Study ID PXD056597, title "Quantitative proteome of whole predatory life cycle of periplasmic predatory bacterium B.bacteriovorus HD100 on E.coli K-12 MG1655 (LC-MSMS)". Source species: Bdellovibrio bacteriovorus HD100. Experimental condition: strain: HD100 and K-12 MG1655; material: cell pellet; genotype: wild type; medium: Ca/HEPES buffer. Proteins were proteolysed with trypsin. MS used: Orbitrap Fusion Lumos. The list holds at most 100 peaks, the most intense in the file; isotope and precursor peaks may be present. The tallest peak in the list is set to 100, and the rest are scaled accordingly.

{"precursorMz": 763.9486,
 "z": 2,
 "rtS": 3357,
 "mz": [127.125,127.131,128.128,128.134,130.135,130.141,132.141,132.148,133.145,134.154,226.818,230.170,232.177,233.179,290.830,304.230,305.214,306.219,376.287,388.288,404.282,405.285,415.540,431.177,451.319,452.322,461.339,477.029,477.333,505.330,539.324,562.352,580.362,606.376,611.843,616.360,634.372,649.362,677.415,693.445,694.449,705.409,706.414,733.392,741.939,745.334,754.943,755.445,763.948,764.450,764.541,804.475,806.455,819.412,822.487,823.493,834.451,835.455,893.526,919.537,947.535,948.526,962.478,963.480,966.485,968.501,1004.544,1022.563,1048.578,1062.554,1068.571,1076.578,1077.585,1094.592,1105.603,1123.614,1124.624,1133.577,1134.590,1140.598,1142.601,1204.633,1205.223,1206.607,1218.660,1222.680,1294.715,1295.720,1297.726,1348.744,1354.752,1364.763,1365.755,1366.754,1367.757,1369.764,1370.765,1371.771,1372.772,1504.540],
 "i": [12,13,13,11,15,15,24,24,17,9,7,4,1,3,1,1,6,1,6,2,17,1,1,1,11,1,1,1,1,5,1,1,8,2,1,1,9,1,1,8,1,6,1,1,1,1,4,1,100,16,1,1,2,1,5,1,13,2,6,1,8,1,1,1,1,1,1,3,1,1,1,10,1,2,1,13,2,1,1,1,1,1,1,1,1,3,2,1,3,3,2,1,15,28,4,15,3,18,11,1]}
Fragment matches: y1 451.32, y2 580.36, y3 693.45, y4 822.49, y5 893.53, y6 1022.56, y7 1123.61, b1 404.28, b2 505.33, b3 634.37, b4 705.41, b5 834.45, b6 947.54, b7 1076.58, y2-H2O 562.35, y4-H2O 804.48, y7-H2O 1105.60, b3-H2O 616.36, a1 376.29, a2 477.33, a3 606.38, a4 677.42, a5 806.46, a6 919.54, a7 1048.58, parent-H2O 2+ 754.94, parent 2+ 763.95, TEAE internal 431.18, cleaved tag 305.21, reporter 127.13, reporter 127.13, reporter 128.13, reporter 128.13, reporter 130.14, reporter 130.14, reporter 132.14, reporter 132.15, reporter 133.15, reporter 134.15, cleaved tag M+1 306.22, b1 M+1 405.29, y1 M+1 452.32, y3 M+1 694.45, b4 M+1 706.41, parent-H2O 2+ M+1 755.45, parent 2+ M+1 764.45, y4 M+1 823.49, b5 M+1 835.46, b7 M+1 1077.59, y7 M+1 1124.62
Sequence: (tmtpro)-VTEAELEK(tmtpro) [0.99]
Modifications: a TMTpro tag on the N-terminus and a TMTpro tag on K8
Formula: C55[13C]14H117N11[15N]4O22
Calculated monoisotopic mass: 1525.8849 Da
Bond coverage: 7 of 7
From protein: Protease (Bd1077, Q6MNZ5)
Residues: 382-389
Neutral mass: 1525.883 Da
Order taken from the database: none